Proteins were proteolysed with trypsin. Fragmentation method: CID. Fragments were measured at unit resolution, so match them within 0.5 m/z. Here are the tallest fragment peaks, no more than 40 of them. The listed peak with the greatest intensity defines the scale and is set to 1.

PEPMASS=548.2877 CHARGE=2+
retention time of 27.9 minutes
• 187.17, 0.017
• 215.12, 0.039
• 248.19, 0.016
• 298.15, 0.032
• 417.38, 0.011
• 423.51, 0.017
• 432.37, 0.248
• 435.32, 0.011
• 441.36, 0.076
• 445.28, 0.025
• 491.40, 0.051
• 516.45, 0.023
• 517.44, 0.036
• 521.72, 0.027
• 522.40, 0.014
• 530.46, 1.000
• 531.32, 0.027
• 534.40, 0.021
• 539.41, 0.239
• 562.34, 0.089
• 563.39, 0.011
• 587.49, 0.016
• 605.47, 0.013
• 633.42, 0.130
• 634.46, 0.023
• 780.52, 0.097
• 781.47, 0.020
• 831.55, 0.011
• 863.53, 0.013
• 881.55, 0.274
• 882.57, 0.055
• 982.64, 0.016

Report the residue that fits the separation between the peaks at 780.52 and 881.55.
The spacing comes out at 101.03. That corresponds to threonine (T), residue mass 101.05.

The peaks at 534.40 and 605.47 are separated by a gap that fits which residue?
The residue mass of alanine (A) is 71.04, which matches the gap of 71.07.

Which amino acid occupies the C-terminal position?
K = lysine.

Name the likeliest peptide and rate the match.
1. LTTFAANETK	99%

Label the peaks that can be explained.
881.55 -> y8 | 432.37 -> y8-H2O++ | 539.41 -> p-H2O++ | 633.42 -> y6 | 780.52 -> y7 | 562.34 -> y5 | 441.36 -> y8++ | 882.57 -> y8 isotope | 491.40 -> y4 | 215.12 -> b2 | 517.44 -> b5-NH3 | 298.15 -> b3-H2O | 445.28 -> b4-H2O | 634.46 -> y6 isotope | 516.45 -> b5-H2O | 534.40 -> b5 | 781.47 -> y7 isotope | 863.53 -> y8-H2O | 605.47 -> b6 | 563.39 -> y5 isotope

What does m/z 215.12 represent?
mz=215.12; ion=b2; description=the first 2 residues (LT), charge 1+

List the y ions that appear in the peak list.
y4, y5, y6, y7 and y8.